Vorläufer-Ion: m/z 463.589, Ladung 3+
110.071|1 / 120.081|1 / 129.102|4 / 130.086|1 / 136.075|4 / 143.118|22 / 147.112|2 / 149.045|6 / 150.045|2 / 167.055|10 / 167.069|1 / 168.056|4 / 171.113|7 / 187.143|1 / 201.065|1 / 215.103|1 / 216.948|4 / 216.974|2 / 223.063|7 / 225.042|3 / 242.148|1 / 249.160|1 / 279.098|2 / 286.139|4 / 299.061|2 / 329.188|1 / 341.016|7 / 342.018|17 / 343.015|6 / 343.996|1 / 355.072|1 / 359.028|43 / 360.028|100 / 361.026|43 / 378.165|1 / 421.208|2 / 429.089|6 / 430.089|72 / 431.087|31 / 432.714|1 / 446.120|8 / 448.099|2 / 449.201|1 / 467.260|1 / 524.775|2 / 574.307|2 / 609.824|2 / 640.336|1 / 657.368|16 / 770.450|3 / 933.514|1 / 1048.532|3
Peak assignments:
129.102: y1-18
130.086: y1-17
136.075: imm(Y)
143.118: a2
147.112: y1
171.113: b2
242.148: b3
329.188: y5^2
467.260: y7^2
524.775: y8^2
574.307: y9^2
609.824: y10^2
640.336: y5-17
657.368: y5
770.450: y6
933.514: y7
1048.532: y8
Shortlist:
- GIAVDYLPERQK (0.90)
Modified residues: none
Molecular formula: C62H101N17O19
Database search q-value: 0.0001
Source protein: Prolyl 4-hydroxylase subunit alpha-1 (P4ha1, Q60715)
Position in protein: 277-288
Taxon: Mus musculus
Observed mass: 1387.745 Da

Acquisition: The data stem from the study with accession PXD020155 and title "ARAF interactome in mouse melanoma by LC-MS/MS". The sample material stems from Mus musculus. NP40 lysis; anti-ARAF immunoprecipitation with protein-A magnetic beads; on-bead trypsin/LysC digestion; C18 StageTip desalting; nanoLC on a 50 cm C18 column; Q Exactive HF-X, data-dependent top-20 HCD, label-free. Experimental condition: strain: NRAS-mutated mouse melanoma cells; material: cultured melanoma cells; medium: HAM F-12 with 10% fetal bovine serum; extract: anti-ARAF immunoprecipitation, on-bead tryptic digest. The peptides result from digestion with trypsin. Spectra from Q Exactive HF-X, fragmentation method HCD.